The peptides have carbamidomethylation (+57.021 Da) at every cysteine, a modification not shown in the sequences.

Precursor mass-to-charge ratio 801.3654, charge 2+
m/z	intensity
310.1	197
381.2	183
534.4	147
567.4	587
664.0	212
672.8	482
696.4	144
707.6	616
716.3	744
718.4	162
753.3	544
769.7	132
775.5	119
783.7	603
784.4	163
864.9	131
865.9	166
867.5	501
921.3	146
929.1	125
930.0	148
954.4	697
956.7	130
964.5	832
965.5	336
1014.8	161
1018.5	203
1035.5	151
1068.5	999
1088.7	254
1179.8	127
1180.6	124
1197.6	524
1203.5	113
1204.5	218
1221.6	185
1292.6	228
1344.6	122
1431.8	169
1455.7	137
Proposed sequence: GISFENSNGEWAYK [very high, 99%]
Modifications: none
Error: +0.3 ppm
Share of listed intensity explained: 64%
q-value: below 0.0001
Protein: Uncharacterized protein (NWMN_0364, A0A0H3K685)
Position in protein: 73-86
Peak annotations: y2 = 310.1 | y3 = 381.2 | b5 = 534.4 | y4 = 567.4 | y11-H2O^2+ = 664.0 | y11^2+ = 672.8 | y5 = 696.4 | y12^2+ = 716.3 | b7-NH3 = 718.4 | y6 = 753.3 | y7 = 867.5 | y8 = 954.4 | b10-NH3 = 1018.5 | b10 = 1035.5 | y9 = 1068.5 | y10 = 1197.6 | b11-H2O = 1203.5 | b11-NH3 = 1204.5 | b11 = 1221.6 | b12 = 1292.6 | y11 = 1344.6 | y12 = 1431.8 | b13 = 1455.7

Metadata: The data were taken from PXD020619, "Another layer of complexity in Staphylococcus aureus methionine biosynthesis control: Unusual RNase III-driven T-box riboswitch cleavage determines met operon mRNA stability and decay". Sampled organism(s): Staphylococcus aureus subsp. aureus str. Newman. The digest was prepared with trypsin. These are CID spectra. Fragment masses are of low resolution, good to about 0.5 m/z.